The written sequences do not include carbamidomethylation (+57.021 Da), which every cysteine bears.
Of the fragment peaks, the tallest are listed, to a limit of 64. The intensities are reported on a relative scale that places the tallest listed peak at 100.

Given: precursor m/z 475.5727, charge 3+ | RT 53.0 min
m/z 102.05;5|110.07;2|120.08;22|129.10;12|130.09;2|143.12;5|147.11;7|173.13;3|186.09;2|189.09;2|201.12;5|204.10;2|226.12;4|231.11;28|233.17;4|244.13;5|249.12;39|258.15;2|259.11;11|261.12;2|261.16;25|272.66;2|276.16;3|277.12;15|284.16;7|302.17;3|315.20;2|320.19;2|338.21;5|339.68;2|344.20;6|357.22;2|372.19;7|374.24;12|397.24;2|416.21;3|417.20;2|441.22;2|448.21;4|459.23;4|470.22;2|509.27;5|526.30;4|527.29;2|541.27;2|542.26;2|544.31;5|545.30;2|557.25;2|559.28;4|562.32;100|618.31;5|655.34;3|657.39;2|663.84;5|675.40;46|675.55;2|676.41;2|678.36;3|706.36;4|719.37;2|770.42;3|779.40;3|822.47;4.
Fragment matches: 147.11 y1 +K, 276.16 y2 +E, 448.21 y4 +GD, 618.31 y6 +GI, 719.37 y7 +T, 559.28 b5, 706.36 b6 +F, 129.10 y1-H2O, 130.09 y1-NH3, 258.15 y2-H2O, 541.27 b5-H2O, 542.26 b5-NH3, 678.36 a6, 102.05 Imm-E, 120.08 Imm-F
Candidate peptides:
1. SRLDSFTGIGDEK	0.90
Calculated mass: 1423.6943 Da; Precursor error: +1.4 ppm; Explained intensity: 16%; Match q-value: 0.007; Neutral mass: 1423.696 Da; Stretches of unproven order: S1-S5, G8-I9, G10-D11
Further peaks fit a co-eluting peptide: EFISTLNK/2 at m/z 476.26, with 261.16 y2, 277.12 b2, 374.24 y3, 562.32 y5, 675.40 y6, 822.47 y7

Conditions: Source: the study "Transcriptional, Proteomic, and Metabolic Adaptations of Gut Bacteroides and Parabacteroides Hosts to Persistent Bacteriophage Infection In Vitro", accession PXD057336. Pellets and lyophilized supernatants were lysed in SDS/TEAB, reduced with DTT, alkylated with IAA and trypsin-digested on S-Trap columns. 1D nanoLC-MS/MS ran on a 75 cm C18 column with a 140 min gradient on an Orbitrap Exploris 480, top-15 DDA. Proteolytic enzyme: trypsin. Fragmentation by HCD; spectra measured on Orbitrap Exploris 480.